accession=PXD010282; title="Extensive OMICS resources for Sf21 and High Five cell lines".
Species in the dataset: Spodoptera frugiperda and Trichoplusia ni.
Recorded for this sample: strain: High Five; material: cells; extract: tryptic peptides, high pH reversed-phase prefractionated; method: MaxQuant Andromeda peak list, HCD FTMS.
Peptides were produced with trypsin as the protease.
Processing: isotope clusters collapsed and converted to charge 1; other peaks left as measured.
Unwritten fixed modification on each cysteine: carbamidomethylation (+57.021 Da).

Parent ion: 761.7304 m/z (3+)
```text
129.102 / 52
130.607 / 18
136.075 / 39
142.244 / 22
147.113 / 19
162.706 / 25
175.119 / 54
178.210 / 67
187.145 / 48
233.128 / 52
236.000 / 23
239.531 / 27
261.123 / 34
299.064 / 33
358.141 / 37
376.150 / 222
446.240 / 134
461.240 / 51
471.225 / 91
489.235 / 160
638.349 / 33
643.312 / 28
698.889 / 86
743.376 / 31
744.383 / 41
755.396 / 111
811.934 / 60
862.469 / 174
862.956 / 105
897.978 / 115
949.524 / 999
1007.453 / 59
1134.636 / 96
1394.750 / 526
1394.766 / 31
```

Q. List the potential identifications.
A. {"[Gln->pyro-Glu]-QYTLATIDPYGKPTISAHPAR": 0.99}

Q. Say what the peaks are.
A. 175.119 y1; 638.349 y6; 949.524 y9; 1134.636 y11; 1394.750 y13; 755.396 y14^2; 811.934 y15^2; 862.469 y16^2; 897.978 y17^2; 376.150 b3; 489.235 b4; 358.141 b3-H2O; 471.225 b4-H2O; 643.312 b6-H2O; 461.240 a4; 233.128 int PY-CO; 261.123 int PY; 446.240 int PYGK; 136.075 Y immonium

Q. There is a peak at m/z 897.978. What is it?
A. For m/z 897.978, the assignment is y17^2: the last 17 residues (ATIDPYGKPTISAHPAR), charge 2+.

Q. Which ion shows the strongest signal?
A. Ion y9 is the peak at m/z 949.524: the last 9 residues (PTISAHPAR), charge 1+.

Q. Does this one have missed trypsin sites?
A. Zero.

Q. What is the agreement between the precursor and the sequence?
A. Using the theoretical m/z of 761.7305, one obtains an error of -0.1 ppm.